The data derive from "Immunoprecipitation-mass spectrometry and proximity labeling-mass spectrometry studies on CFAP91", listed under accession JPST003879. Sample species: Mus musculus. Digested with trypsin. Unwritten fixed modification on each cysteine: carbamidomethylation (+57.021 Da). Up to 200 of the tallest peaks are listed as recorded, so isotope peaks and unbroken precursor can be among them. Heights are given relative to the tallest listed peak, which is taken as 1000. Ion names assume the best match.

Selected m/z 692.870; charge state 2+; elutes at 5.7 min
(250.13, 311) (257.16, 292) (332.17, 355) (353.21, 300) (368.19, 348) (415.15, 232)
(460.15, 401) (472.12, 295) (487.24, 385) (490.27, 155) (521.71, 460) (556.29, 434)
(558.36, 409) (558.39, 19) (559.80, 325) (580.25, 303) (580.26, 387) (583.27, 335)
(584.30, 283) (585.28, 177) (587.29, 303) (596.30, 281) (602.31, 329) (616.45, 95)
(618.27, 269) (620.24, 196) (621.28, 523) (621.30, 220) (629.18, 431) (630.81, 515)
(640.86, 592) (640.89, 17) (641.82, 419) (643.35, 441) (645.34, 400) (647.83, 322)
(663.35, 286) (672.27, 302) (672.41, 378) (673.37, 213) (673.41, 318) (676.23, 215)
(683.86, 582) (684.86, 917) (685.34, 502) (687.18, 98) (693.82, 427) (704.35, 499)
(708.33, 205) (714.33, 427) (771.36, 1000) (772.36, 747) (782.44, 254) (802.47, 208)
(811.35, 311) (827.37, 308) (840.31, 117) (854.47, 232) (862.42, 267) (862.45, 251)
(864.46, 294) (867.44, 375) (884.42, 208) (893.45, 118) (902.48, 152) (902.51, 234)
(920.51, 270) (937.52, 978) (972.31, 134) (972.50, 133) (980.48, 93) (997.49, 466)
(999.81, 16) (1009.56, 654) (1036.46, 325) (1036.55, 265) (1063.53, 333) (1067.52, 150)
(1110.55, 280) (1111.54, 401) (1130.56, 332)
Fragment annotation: 558.36 y5 | 672.41 y6 +N | 937.52 y8 +HQ | 585.28 b5 | 827.37 b7 +QN | 884.42 b8 +G | 997.49 b9 +L | 1110.55 b10 +L | 257.16 y2-H2O | 920.51 y8-NH3 | 980.48 b9-NH3 | 683.86 prec-H2O^2
Best hit: TFQAHQNGLLQK
ID confidence: high, 99%
PTMs: none
Formula: C61H97N19O18
Calculated mass: 1383.7259 Da
Share of listed intensity explained: 17%
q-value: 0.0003
Precursor neutral mass: 1383.725 Da
Order not shown by the fragments: T1-A4, Q11-K12